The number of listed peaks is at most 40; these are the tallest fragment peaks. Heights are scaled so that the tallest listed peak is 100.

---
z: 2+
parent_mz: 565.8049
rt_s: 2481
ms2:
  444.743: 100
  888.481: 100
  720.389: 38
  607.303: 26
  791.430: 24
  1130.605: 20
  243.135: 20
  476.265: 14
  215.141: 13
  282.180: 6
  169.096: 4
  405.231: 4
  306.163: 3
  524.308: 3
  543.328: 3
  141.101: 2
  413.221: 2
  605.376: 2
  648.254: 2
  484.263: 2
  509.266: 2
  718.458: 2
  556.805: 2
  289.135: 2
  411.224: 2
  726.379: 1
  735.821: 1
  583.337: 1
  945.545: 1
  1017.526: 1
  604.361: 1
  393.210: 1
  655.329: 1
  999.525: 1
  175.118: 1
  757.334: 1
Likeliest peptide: LEPALMAVMR
ID confidence: 0.99
Calculated mass: 1129.5988 Da; Error: -3.1 ppm; Share of listed intensity explained: 96%; Order not shown by the fragments: none
Ion assignments:
y_1 175.118
y_2 306.163
y_3 405.231
y_4 476.265
y_5 607.303
y_6 720.389
y_7 791.430
y_8 888.481
y_8^2 444.743
y_9 1017.526
y_9^2 509.266
b_2 243.135
b_4 411.224
b_5 524.308
b_7 726.379
y_2-17 289.135
y_9-18 999.525
b_4-18 393.210
a_2 215.141
parent-18^2 556.805
parent 1130.605
internal PA-28 141.101
internal PA 169.096
internal PAL 282.180
internal PALM 413.221
internal PALMA 484.263

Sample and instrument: Sample: Trypanosoma brucei. The enzyme used for digestion was trypsin. Instrument used: TripleTOF 5600.